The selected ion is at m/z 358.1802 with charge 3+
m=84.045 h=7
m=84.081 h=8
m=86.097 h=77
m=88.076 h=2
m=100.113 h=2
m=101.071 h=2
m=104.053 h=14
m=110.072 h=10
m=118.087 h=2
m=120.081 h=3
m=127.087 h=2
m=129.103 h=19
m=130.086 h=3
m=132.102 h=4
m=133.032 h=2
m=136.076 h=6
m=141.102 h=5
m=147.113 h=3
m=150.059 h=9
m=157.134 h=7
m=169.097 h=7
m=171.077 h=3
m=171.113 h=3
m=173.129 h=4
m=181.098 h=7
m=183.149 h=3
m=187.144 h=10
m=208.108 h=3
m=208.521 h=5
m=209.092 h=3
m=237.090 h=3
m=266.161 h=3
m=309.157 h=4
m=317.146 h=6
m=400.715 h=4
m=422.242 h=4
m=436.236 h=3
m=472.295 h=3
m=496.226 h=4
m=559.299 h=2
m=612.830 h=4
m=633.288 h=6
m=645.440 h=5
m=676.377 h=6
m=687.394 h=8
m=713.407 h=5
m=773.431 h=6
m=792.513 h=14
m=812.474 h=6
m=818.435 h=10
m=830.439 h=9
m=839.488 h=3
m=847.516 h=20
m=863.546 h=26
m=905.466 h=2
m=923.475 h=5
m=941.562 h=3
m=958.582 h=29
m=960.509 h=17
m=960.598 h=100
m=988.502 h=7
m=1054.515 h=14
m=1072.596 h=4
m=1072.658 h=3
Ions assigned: {"y1 +M": 150.059, "y2 +S": 237.090, "y4 +KM": 496.226, "y5 +H": 633.288, "y5(2+)": 317.146, "b8": 923.475, "b2-H2O": 208.108, "b2-NH3": 209.092, "b3-H2O": 309.157, "b4-H2O": 422.242, "b5-H2O": 559.299, "b6-H2O": 687.394, "b7-H2O": 818.435, "b8-H2O": 905.466, "a1": 101.071, "Q-NH3 immonium": 84.045, "K-NH3 immonium": 84.081, "L/I immonium": 86.097, "M immonium": 104.053, "H immonium": 110.072}
Likeliest peptide: QPTLHKMSM (99%)
Theoretical neutral mass: 1071.5205 Da | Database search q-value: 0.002 | From protein: DNA-directed RNA polymerase II subunit RPB1 (POLR2A, P24928) | Protein positions: 461-469 | Species: Homo sapiens | Precursor neutral mass: 1071.519 Da
Probable second peptide in the scan: LPAFKRKTL, charge 3, m/z 358.57; its peaks: y1 132.102, y5 645.440, y6 792.513, y7 863.546, y8 960.598

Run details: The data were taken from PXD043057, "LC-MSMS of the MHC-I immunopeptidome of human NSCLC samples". Source species: Homo sapiens. Digestion protocol: none (no protease). Spectrometer: orbitrap.